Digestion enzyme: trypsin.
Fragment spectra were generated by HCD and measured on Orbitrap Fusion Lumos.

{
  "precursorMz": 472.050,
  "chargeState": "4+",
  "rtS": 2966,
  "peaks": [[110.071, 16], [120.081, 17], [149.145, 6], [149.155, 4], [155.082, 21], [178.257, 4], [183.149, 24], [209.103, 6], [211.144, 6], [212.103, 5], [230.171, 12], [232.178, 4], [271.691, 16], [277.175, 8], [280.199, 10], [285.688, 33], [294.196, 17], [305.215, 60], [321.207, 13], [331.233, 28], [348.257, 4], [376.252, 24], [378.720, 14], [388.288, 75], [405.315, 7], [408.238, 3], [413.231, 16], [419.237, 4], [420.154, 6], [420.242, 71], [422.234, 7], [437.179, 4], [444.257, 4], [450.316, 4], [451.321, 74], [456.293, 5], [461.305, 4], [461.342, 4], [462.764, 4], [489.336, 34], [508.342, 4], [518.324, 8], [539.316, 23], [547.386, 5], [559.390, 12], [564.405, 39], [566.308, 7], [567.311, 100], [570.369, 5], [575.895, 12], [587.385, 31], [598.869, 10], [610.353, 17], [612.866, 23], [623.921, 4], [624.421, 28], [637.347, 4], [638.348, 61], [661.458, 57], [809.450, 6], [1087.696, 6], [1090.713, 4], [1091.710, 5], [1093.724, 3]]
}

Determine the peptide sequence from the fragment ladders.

The precursor at m/z 472.050 with charge 4+ has a neutral mass of 1884.171 Da.

y series, C-terminal residue first, counted from water plus a proton (19.018):
y1 451.321: +432.303 = K(+304.21)
y2 564.405: +113.084 = L/I
y3 661.458: +97.053 = P
End of the y ladder to MH+: 1223.72 = an unread stretch

b-ion series, N-terminus onward, starting at 1.007 (a proton):
b1 420.242: +419.235 = D with the terminal +304.21
b2 567.311: +147.069 = F
b3 638.348: +71.037 = A

Joining the ladders at b 638.348 and y 661.458: 586.38 = an unread stretch

So far the sequence reads (tmtpro)-DFA{586.38}PLK(tmtpro), with masses in place of the unread parts. L is written for L/I.

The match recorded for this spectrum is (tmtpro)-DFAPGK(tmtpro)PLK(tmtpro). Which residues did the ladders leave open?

586.38: PGK(tmtpro), 586.376 by calculation
Peptide mass: 1884.165 Da (calculated).

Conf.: firm, 99%
Ion assignments:
| m/z | ion |
|---|---|
| 120.08 | imm F |
| 155.08 | internal PG |
| 183.15 | internal PL-CO |
| 211.14 | internal PL |
| 305.22 | cleaved tag |
| 331.23 | y3^2 |
| 420.24 | b1 |
| 451.32 | y1 |
| 539.32 | a2 |
| 547.39 | y4^2 |
| 564.41 | y2 |
| 567.31 | b2 |
| 575.90 | y5^2 |
| 587.39 | internal PGK(tmtpro) |
| 610.35 | a3 |
| 612.87 | b6^2 |
| 624.42 | y6^2 |
| 638.35 | b3 |
| 661.46 | y3 |